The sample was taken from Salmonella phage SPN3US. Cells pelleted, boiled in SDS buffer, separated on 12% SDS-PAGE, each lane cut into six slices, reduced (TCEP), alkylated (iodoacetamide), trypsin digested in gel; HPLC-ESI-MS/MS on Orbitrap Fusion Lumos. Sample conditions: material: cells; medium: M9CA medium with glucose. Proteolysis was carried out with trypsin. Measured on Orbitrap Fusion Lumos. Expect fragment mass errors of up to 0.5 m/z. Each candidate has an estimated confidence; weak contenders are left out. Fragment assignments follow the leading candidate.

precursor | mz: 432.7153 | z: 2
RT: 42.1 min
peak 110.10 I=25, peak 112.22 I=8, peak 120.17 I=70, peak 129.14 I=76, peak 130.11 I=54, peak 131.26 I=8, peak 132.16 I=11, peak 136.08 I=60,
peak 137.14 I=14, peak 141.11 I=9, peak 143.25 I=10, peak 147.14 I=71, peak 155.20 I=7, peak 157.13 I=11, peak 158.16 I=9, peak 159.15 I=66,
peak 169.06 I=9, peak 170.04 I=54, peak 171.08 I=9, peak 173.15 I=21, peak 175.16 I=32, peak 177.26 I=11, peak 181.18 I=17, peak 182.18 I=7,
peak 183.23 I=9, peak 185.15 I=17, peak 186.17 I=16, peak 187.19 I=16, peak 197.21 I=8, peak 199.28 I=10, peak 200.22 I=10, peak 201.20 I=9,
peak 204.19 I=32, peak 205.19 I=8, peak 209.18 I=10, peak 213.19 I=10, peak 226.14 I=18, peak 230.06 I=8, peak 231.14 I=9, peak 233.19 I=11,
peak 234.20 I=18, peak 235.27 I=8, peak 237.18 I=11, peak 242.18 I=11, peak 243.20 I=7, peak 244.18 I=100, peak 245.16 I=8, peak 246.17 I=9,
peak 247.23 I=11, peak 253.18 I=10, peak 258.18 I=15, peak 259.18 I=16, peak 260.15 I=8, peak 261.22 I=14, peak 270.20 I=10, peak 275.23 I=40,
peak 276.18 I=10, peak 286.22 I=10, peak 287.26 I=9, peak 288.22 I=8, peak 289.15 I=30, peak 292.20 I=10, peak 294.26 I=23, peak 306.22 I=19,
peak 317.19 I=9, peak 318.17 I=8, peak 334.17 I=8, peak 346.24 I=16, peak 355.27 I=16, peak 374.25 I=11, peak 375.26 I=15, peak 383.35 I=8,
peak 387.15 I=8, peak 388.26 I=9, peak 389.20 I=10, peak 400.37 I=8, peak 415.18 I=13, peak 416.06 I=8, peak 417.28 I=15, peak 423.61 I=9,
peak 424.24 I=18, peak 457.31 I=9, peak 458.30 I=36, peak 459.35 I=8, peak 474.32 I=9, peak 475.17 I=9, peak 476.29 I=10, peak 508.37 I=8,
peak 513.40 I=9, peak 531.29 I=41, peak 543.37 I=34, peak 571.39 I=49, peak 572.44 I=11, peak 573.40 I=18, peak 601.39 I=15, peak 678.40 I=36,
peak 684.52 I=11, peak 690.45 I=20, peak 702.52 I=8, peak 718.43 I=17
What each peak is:
mz,ion
147.14,y_1
244.18,y_2
474.32,y_4
531.29,y_5
678.40,y_6
334.17,b_2
718.43,b_6
129.14,y_1-H2O
226.14,y_2-H2O
306.22,a_2
120.17,imm. F
ID: WFGTEPK
Certainty: probable
Could also be: EQMSKNK (outside chance)
More than one sequence is compatible with the scan.
Elemental formula: C42H57N9O11 | Monoisotopic mass: 863.4178 Da | Intensity explained: 25% | Residues whose order the peaks leave open: T4-E5